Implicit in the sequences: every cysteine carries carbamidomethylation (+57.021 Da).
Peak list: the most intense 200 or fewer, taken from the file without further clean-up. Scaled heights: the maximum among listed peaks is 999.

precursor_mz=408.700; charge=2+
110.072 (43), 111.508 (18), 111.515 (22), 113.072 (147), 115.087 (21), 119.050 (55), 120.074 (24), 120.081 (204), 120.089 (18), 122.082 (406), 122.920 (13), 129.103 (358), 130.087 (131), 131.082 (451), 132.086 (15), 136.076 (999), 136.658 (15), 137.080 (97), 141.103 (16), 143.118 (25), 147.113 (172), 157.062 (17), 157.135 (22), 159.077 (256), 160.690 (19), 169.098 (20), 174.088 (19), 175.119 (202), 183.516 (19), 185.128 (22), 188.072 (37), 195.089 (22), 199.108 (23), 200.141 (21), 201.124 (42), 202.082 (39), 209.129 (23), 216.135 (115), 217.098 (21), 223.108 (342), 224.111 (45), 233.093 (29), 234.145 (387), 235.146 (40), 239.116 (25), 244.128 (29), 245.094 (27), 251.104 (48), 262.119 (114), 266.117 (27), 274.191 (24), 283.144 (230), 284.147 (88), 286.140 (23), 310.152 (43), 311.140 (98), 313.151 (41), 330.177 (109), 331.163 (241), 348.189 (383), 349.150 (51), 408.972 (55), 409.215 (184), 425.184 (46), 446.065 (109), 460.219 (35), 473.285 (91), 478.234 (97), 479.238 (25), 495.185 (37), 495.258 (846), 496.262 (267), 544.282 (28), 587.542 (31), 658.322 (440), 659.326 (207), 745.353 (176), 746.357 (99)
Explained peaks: 120.081 (immonium F); 129.103 (y1-18); 130.087 (y1-17); 131.082 (a2); 132.086 (a2 13C); 136.076 (immonium Y); 137.080 (immonium Y 13C); 147.113 (y1); 159.077 (b2); 174.088 (internal-NS-28); 202.082 (internal-NS); 216.135 (y2-18); 223.108 (internal-SY-28); 224.111 (internal-SY-28 13C); 233.093 (internal-SY-18); 234.145 (y2); 251.104 (internal-SY); 262.119 (internal-FN); 283.144 (internal-YF-28); 284.147 (internal-YF-28 13C); 311.140 (internal-YF); 330.177 (y3-18); 331.163 (y3-17); 348.189 (y3); 349.150 (internal-FNS); 425.184 (internal-YFN); 478.234 (y4-17); 479.238 (y4-17 13C); 495.258 (y4); 496.262 (y4 13C); 658.322 (y5); 659.326 (y5 13C); 745.353 (y6); 746.357 (y6 13C)
Best hit: ASYFNSK [0.99]
Calculated monoisotopic mass: 815.3814 Da; Matched intensity: 77%; Cleavages seen: 6 of 6; Protein match: Disabled homolog 2 (DAB2, P98082); Residues: 683-689; Measured neutral mass: 815.385 Da; Order not shown by the fragments: none

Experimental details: Organism: Homo sapiens. Fragmentation was carried out by HCD.